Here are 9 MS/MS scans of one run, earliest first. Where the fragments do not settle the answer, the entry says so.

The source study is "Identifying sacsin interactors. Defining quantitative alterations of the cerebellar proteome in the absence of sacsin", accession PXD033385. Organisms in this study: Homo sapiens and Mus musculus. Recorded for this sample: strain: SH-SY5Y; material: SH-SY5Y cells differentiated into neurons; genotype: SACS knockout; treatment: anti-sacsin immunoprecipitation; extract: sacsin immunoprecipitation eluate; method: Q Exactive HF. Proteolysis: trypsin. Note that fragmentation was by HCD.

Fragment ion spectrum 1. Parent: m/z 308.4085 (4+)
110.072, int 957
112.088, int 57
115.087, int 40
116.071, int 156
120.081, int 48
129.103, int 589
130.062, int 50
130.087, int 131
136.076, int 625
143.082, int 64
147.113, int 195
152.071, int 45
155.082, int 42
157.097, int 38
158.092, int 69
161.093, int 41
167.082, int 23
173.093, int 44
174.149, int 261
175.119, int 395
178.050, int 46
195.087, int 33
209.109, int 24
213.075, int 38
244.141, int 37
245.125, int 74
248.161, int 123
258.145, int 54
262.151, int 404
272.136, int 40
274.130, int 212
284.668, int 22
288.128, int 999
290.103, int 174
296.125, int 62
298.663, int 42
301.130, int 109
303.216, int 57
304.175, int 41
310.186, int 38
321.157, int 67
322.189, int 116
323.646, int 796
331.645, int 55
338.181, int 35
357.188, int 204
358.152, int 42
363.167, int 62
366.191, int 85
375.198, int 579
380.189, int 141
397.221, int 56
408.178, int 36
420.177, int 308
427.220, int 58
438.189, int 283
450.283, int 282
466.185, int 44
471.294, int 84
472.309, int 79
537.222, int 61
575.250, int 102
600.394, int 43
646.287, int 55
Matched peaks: y1 = 175.119 | y2 = 262.151 | y3 = 375.198 | y7^2 = 397.221 | b2 = 301.130 | b3 = 438.189 | b4 = 575.250 | b4^2 = 288.128 | b5 = 646.287 | b5^2 = 323.646 | b6^2 = 380.189 | y1-17 = 158.092 | y2-18 = 244.141 | y2-17 = 245.125 | y3-18 = 357.188 | b3-18 = 420.177 | int. HAL = 322.189 | imm H = 110.072 | imm R-17 = 112.088 | imm Y = 136.076
Interpretation: HYHHALPP[+15.9949]SR - more likely than not, 75%
Precursor neutral mass: 1229.605 Da

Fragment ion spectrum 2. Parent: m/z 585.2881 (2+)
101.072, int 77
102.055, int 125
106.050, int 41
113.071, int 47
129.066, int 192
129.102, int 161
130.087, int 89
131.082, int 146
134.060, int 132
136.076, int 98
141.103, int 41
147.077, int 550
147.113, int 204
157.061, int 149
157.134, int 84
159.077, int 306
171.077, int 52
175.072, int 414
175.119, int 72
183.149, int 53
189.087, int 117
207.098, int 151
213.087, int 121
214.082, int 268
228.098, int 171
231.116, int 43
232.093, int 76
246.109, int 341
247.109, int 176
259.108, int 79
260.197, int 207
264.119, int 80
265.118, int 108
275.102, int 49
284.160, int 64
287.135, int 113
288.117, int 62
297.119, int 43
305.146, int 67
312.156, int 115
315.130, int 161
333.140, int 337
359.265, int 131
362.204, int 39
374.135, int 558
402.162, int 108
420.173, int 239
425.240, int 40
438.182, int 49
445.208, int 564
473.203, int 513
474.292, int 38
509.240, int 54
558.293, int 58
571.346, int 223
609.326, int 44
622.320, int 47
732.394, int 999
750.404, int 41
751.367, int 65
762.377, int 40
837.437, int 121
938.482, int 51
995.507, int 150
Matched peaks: y1 = 147.113 | y2 = 260.197 | y3 = 359.265 | y4 = 474.292 | y6 = 750.404 | y7 = 837.437 | y8 = 938.482 | y9 = 995.507 | b2 = 175.072 | b3 = 232.093 | b4 = 333.140 | b5 = 420.173 | y1-18 = 129.102 | y1-17 = 130.087 | y6-18 = 732.394 | b2-18 = 157.061 | b3-18 = 214.082 | b4-18 = 315.130 | b5-18 = 402.162 | a2 = 147.077 | a4 = 305.146 | int. GT-28 = 131.082 | int. GT = 159.077 | int. TS-18 = 171.077 | int. TS = 189.087 | int. SGT-18 = 228.098 | int. SGT = 246.109 | imm Y = 136.076
Interpretation: SSGTSYP[+15.9949]DVLK - less likely, 30%
Precursor neutral mass: 1168.562 Da

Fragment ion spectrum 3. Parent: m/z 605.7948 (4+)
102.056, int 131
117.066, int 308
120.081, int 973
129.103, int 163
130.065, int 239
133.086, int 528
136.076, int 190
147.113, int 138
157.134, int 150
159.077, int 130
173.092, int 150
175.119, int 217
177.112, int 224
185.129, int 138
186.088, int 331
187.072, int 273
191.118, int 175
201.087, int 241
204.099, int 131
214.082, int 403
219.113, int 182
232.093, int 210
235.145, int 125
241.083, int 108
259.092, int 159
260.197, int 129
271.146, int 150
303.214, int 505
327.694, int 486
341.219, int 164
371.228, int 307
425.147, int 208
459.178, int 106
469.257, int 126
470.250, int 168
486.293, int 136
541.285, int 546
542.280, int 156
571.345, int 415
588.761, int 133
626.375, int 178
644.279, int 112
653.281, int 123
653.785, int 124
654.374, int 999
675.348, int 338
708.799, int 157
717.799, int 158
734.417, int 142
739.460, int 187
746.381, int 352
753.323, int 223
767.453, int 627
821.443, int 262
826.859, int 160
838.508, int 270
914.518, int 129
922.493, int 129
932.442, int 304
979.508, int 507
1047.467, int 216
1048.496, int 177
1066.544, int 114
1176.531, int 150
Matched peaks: y1 = 175.119 | y2 = 303.214 | y6 = 675.348 | y7 = 746.381 | y9 = 932.442 | y10 = 1047.467 | y11 = 1176.531 | y11^2 = 588.761 | y12^2 = 653.281 | y13^2 = 717.799 | y14^2 = 753.323 | y15^2 = 826.859 | b4 = 470.250 | b5 = 541.285 | b5^2 = 271.146 | b6 = 654.374 | b6^2 = 327.694 | b7 = 767.453 | b8 = 914.518 | y12-18^2 = 644.279 | y13-18^2 = 708.799 | a6 = 626.375 | a7 = 739.460 | int. AL-28 = 157.134 | int. GE-28 = 159.077 | int. AE-28 = 173.092 | int. AL = 185.129 | int. NA = 186.088 | int. GE = 187.072 | int. FA-28 = 191.118 | int. AE = 201.087 | int. FA = 219.113 | int. EE-18 = 241.083 | int. EE = 259.092 | imm E = 102.056 | imm F = 120.081 | y12^2+i = 653.785
Interpretation: ARQNALLFAEEEDGEAGAEDKR isolated at M+1 - almost certain, 99%
Modifications: none
Explained intensity: 62%
Precursor neutral mass: 2419.150 Da (M+1 peak)

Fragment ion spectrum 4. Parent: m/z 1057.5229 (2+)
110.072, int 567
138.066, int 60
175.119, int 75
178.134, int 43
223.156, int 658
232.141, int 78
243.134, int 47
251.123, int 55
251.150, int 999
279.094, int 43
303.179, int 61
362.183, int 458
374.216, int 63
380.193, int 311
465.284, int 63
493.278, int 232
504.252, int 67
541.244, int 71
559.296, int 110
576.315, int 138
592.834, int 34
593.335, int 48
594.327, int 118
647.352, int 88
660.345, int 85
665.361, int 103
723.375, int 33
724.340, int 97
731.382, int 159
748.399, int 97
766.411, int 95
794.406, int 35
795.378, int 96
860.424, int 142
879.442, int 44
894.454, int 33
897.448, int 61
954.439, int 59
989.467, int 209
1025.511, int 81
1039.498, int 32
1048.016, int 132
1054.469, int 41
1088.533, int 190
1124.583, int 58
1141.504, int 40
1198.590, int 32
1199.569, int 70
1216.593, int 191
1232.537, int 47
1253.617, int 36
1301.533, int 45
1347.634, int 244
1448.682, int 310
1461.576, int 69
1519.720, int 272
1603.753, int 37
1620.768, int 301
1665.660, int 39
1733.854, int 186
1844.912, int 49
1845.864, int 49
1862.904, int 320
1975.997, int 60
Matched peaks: y1 = 175.119 | y2 = 232.141 | y3 = 303.179 | y4 = 374.216 | y6 = 559.296 | y7 = 660.345 | y8 = 731.382 | y9 = 860.424 | y10 = 989.467 | y11 = 1088.533 | y12 = 1216.593 | y13 = 1347.634 | y14 = 1448.682 | y15 = 1519.720 | y16 = 1620.768 | y17 = 1733.854 | y18 = 1862.904 | b2 = 251.150 | b3 = 380.193 | b4 = 493.278 | b5 = 594.327 | b6 = 665.361 | b7 = 766.411 | b8 = 897.448 | b9 = 1025.511 | b10 = 1124.583 | b11 = 1253.617 | y12-18 = 1198.590 | y12-17 = 1199.569 | y16-17 = 1603.753 | y18-17 = 1845.864 | b3-18 = 362.183 | b5-18 = 576.315 | b6-18 = 647.352 | b7-18 = 748.399 | b8-18 = 879.442 | a2 = 223.156 | a4 = 465.284 | p-18^2 = 1048.016 | int. LE = 243.134 | imm H = 110.072
Interpretation: HLELTATMQVEEATGQAAGR isolated at M+1 - almost certain, 99%
Modifications: none
Explained intensity: 86%
Precursor neutral mass: 2113.031 Da (M+1 peak)

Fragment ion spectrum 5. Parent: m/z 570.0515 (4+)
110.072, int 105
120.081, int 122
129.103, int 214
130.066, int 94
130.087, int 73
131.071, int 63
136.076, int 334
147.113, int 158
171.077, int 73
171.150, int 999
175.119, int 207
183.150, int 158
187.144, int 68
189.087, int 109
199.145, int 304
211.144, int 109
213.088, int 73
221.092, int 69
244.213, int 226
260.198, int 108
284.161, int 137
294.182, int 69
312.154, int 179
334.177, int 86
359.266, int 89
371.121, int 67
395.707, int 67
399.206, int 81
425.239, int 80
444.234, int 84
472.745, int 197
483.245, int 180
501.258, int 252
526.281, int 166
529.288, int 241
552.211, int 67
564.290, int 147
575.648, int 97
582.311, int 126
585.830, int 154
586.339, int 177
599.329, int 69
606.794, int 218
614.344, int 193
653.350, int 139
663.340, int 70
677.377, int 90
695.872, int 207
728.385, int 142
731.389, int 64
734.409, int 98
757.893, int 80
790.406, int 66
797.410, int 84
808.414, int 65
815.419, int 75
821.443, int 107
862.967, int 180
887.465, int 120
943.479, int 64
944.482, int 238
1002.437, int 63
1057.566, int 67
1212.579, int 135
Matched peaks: y1 = 175.119 | y4 = 483.245 | y5 = 582.311 | y6 = 653.350 | y7 = 790.406 | y7^2 = 395.707 | y8 = 887.465 | y8^2 = 444.234 | y9 = 944.482 | y9^2 = 472.745 | y10 = 1057.566 | y10^2 = 529.288 | y11^2 = 585.830 | y13^2 = 695.872 | y14^2 = 731.389 | b4 = 501.258 | b5 = 614.344 | b6 = 728.385 | b7 = 815.419 | b9 = 943.479 | b7-18 = 797.410 | b7-18^2 = 399.206 | int. GYL = 334.177 | imm H = 110.072 | imm Y = 136.076
Interpretation: RGWTLNSAGYLLGPHAVGNHR isolated at M+1 - almost certain, 99%
Modifications: none
Explained intensity: 40%
Precursor neutral mass: 2276.177 Da (M+1 peak)

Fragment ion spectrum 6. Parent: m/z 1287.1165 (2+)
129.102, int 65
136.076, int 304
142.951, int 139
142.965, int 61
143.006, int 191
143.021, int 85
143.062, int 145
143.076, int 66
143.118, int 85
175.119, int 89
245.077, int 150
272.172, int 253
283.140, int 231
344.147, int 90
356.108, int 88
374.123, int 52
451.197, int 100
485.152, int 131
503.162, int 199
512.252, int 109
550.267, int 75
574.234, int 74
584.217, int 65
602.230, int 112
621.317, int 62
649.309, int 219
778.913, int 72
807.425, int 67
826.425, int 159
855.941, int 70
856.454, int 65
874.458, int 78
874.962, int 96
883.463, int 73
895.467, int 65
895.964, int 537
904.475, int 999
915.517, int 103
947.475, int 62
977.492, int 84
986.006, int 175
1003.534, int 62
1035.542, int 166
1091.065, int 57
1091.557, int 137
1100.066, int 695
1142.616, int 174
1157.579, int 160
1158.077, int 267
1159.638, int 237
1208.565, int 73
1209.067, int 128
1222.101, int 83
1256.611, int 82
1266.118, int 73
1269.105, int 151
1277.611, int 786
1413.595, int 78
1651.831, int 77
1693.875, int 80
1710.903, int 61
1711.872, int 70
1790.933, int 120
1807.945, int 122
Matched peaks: y1 = 175.119 | y2 = 272.172 | y7 = 915.517 | y9 = 1159.638 | y12^2 = 778.913 | y13^2 = 807.425 | y14 = 1710.903 | y14^2 = 855.941 | y15 = 1807.945 | y15^2 = 904.475 | y16^2 = 986.006 | y17^2 = 1035.542 | y18^2 = 1100.066 | y19^2 = 1157.579 | y20^2 = 1222.101 | b3 = 374.123 | b4 = 503.162 | b5 = 602.230 | b12 = 1413.595 | y9-17 = 1142.616 | y14-17 = 1693.875 | y15-17 = 1790.933 | y15-17^2 = 895.964 | y16-17^2 = 977.492 | y18-18^2 = 1091.065 | y18-17^2 = 1091.557 | b3-18 = 356.108 | b4-18 = 485.152 | b5-18 = 584.217 | a5 = 574.234 | p-18^2 = 1277.611 | int. ED = 245.077 | int. DEV = 344.147 | int. PPGPY = 512.252 | int. PPGPYH = 649.309 | imm Y = 136.076 | y19^2+i = 1158.077
Interpretation: EEDEVYPPGPYHPFPNYIRPR isolated at M+1 - almost certain, 99%
Modifications: none
Explained intensity: 73%
Precursor neutral mass: 2572.218 Da (M+1 peak)

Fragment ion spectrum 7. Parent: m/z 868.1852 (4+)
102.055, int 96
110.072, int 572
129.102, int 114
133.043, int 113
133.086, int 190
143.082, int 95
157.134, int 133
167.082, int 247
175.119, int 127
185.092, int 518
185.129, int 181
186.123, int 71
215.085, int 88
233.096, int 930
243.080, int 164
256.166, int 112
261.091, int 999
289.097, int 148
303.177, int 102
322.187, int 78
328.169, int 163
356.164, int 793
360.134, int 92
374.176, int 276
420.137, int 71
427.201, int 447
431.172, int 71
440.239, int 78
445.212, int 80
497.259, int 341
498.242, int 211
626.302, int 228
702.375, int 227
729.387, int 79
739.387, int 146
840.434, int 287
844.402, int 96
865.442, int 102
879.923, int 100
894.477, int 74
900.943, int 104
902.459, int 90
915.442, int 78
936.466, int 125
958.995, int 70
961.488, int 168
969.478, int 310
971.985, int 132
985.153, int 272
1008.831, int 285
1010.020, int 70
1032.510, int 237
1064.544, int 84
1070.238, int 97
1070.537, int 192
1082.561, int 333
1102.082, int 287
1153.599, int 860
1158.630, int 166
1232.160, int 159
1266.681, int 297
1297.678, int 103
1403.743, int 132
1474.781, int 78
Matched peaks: y1 = 175.119 | y2 = 303.177 | y3 = 440.239 | y4 = 497.259 | y5 = 626.302 | y6 = 739.387 | y7 = 840.434 | y8 = 969.478 | y9 = 1082.561 | y10 = 1153.599 | y11 = 1266.681 | y12 = 1403.743 | y12^2 = 702.375 | y13 = 1474.781 | y16^2 = 894.477 | y17^2 = 958.995 | y20^2 = 1102.082 | y21^2 = 1158.630 | y22^2 = 1232.160 | y23^2 = 1297.678 | y25^3 = 961.488 | y26^3 = 985.153 | y27^3 = 1008.831 | y28^3 = 1032.510 | b2 = 261.091 | b3 = 374.176 | b4 = 445.212 | y9-18 = 1064.544 | y13-17^2 = 729.387 | b2-18 = 243.080 | b3-18 = 356.164 | b4-18 = 427.201 | b5-18 = 498.242 | a1 = 102.055 | a2 = 233.096 | int. AA = 143.082 | int. LA-28 = 157.134 | int. LA = 185.129 | int. GK = 186.123 | int. LAA = 256.166 | int. C[+57.0215]Q = 289.097 | int. IAH = 322.187 | int. AC[+57.0215]Q = 360.134 | int. C[+57.0215]QM = 420.137 | int. AAC[+57.0215]Q = 431.172 | imm H = 110.072 | imm C(cam) = 133.043
Interpretation: EMLAAAC[+57.0215]QMFLGKTEAEIAHIALETLEGHQR isolated at M+1 - almost certain, 99%
Modifications: carbamidomethylation on C7
Explained intensity: 82%
Precursor neutral mass: 3468.712 Da (M+1 peak)

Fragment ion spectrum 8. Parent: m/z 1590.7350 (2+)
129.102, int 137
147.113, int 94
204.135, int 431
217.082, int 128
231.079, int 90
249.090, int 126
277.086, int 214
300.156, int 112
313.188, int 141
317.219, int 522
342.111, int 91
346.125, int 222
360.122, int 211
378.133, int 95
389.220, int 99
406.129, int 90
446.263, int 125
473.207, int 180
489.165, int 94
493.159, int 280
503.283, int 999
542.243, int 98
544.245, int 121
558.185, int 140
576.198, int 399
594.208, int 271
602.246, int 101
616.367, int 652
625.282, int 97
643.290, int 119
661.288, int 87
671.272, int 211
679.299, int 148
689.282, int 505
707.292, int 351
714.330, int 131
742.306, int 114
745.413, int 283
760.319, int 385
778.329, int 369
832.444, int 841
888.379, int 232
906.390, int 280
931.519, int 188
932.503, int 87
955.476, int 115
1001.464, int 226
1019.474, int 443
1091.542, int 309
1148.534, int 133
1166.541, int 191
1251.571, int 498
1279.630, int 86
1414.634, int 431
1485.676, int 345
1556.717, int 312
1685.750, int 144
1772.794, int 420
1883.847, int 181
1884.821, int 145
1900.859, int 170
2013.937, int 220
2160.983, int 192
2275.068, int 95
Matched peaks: y1 = 147.113 | y2 = 204.135 | y3 = 317.219 | y4 = 446.263 | y5 = 503.283 | y6 = 616.367 | y7 = 745.413 | y8 = 832.444 | y9 = 931.519 | y10 = 1091.542 | y11 = 1251.571 | y12 = 1414.634 | y13 = 1485.676 | y14 = 1556.717 | y15 = 1685.750 | y16 = 1772.794 | y17 = 1900.859 | y18 = 2013.937 | y19 = 2160.983 | b2 = 217.082 | b3 = 346.125 | b4 = 493.159 | b5 = 594.208 | b6 = 707.292 | b7 = 778.329 | b8 = 906.390 | b9 = 1019.474 | b10 = 1166.541 | b11 = 1279.630 | y1-18 = 129.102 | b5-18 = 576.198 | b6-64 = 643.290 | b6-18 = 689.282 | b7-64 = 714.330 | b7-18 = 760.319 | b8-18 = 888.379 | b9-64 = 955.476 | b9-18 = 1001.464 | b10-18 = 1148.534 | a6 = 679.299 | int. M[+15.9949]T-18 = 231.079 | int. M[+15.9949]T = 249.090 | int. EM[+15.9949] = 277.086 | int. ELG = 300.156 | int. LAQ = 313.188 | int. EM[+15.9949]T-18 = 360.122 | int. EM[+15.9949]T = 378.133 | int. QLF = 389.220 | int. EEM[+15.9949] = 406.129
Interpretation: SEEM[+15.9949]TLAQLFLQSEAAYC[+57.0215]C[+57.0215]VSELGELGK isolated at M+1 - almost certain, 99%
Modifications: oxidation on M4, carbamidomethylation on C18 and carbamidomethylation on C19
Explained intensity: 88%
Precursor neutral mass: 3179.455 Da (M+1 peak)

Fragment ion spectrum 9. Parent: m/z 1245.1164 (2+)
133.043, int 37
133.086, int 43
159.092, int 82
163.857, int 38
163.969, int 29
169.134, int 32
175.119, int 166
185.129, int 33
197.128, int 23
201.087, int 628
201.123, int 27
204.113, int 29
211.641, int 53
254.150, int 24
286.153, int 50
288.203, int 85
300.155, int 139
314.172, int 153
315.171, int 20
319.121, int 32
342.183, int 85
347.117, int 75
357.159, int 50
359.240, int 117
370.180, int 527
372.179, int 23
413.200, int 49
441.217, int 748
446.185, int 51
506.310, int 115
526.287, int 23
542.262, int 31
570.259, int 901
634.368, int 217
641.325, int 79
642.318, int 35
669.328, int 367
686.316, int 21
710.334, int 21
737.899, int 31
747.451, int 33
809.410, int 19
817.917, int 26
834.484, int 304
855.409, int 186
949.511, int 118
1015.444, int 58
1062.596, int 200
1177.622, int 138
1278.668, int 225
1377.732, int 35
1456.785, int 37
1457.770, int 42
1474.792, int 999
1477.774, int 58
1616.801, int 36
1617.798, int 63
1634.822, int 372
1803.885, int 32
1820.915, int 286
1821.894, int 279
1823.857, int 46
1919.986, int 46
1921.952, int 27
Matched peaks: y1 = 175.119 | y2 = 288.203 | y3 = 359.240 | y4 = 506.310 | y5 = 634.368 | y6 = 747.451 | y7 = 834.484 | y8 = 949.511 | y9 = 1062.596 | y10 = 1177.622 | y11 = 1278.668 | y12 = 1377.732 | y13 = 1474.792 | y13^2 = 737.899 | y14 = 1634.822 | y14^2 = 817.917 | y15 = 1820.915 | y16 = 1919.986 | b3 = 370.180 | b4 = 441.217 | b5 = 570.259 | b6 = 669.328 | b7 = 855.409 | b8 = 1015.444 | y13-18 = 1456.785 | y13-17 = 1457.770 | y14-18 = 1616.801 | y14-17 = 1617.798 | y15-17 = 1803.885 | a3 = 342.183 | a5 = 542.262 | int. PV-28 = 169.134 | int. IA = 185.129 | int. PV = 197.128 | int. AE = 201.087 | int. VT = 201.123 | int. VW = 286.153 | int. AEV = 300.155 | int. IAE = 314.172 | int. WC[+57.0215]-28 = 319.121 | int. WC[+57.0215] = 347.117 | int. C[+57.0215]PV = 357.159 | int. VWC[+57.0215] = 446.185 | int. PVTDL = 526.287 | imm C(cam) = 133.043 | imm W = 159.092
Interpretation: C[+39.9949]LIAEVWC[+57.0215]PVTDLDSIQFALR - more likely than not, 70%
Precursor neutral mass: 2488.218 Da